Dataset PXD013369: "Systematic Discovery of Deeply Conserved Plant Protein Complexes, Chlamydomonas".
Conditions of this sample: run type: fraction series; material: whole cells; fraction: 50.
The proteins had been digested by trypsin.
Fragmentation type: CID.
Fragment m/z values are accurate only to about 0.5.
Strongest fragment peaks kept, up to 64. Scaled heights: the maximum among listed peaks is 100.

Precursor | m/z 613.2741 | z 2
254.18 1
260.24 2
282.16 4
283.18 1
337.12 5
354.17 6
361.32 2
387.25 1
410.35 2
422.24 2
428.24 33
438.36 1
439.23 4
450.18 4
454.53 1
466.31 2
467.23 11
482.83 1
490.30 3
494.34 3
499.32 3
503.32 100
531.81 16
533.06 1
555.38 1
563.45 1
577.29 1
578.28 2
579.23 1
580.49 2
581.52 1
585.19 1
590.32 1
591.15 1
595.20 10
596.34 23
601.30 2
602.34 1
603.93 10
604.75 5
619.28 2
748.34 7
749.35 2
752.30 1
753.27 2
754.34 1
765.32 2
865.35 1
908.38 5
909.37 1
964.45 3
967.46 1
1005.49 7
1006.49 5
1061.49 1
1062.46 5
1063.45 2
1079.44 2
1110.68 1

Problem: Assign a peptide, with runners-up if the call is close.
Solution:
1. YGPC(cam)EEETLK | high

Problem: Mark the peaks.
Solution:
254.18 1 unknown
260.24 2 y2
282.16 4 unknown
283.18 1 unknown
337.12 5 unknown
354.17 6 unknown
361.32 2 unknown
387.25 1 unknown
410.35 2 unknown
422.24 2 unknown
428.24 33 unknown
438.36 1 unknown
439.23 4 unknown
450.18 4 a4
454.53 1 unknown
466.31 2 unknown
467.23 11 unknown
482.83 1 unknown
490.30 3 y4
494.34 3 y8-H2O^2
499.32 3 unknown
503.32 100 y8^2
531.81 16 y9^2
533.06 1 unknown
555.38 1 unknown
563.45 1 unknown
577.29 1 unknown
578.28 2 unknown
579.23 1 unknown
580.49 2 unknown
581.52 1 unknown
585.19 1 unknown
590.32 1 unknown
591.15 1 unknown
595.20 10 unknown
596.34 23 unknown
601.30 2 y5-H2O
602.34 1 unknown
603.93 10 prec-H2O^2
604.75 5 unknown
619.28 2 unknown
748.34 7 y6
749.35 2 y6 iso1
752.30 1 unknown
753.27 2 unknown
754.34 1 unknown
765.32 2 unknown
865.35 1 unknown
908.38 5 y7
909.37 1 y7 iso1
964.45 3 unknown
967.46 1 unknown
1005.49 7 y8
1006.49 5 y8 iso1
1061.49 1 unknown
1062.46 5 y9
1063.45 2 y9 iso1
1079.44 2 unknown
1110.68 1 unknown

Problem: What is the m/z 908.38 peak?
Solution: m/z 908.38 is identified as y7, representing the last 7 residues (CEEETLK), charge 1+.

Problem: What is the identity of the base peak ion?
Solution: m/z 503.32, ion y8^2, the last 8 residues (PCEEETLK), charge 2+.